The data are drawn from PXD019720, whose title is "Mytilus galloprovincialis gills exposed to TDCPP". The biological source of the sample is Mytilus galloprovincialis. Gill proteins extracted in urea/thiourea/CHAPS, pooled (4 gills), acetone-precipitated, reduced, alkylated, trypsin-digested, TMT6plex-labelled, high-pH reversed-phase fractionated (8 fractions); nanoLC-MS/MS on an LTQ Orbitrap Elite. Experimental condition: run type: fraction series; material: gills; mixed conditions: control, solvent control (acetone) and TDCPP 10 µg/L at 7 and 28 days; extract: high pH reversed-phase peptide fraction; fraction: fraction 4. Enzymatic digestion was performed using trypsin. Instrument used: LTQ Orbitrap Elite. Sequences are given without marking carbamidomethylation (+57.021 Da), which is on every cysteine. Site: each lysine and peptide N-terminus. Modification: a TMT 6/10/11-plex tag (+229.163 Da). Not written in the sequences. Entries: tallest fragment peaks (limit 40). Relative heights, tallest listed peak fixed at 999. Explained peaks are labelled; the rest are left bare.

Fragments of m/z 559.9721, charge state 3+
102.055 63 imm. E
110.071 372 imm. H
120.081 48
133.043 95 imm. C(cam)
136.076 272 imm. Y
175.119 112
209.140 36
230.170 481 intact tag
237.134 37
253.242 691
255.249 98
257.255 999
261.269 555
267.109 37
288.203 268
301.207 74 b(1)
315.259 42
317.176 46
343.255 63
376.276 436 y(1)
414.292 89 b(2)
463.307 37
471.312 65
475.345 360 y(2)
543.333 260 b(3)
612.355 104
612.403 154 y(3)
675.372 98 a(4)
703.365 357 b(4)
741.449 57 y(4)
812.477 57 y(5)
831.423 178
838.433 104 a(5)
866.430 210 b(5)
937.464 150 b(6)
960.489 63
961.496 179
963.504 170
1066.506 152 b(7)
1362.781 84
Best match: AIECYAEHVK - 99%
PTMs: only the fixed ones; Elemental formula: C69[13C]8H122N16[15N]2O21S; Error: -1.0 ppm; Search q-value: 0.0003; Protein's organism: Mytilus galloprovincialis; Precursor neutral mass: 1676.894 Da; Order taken from the database: none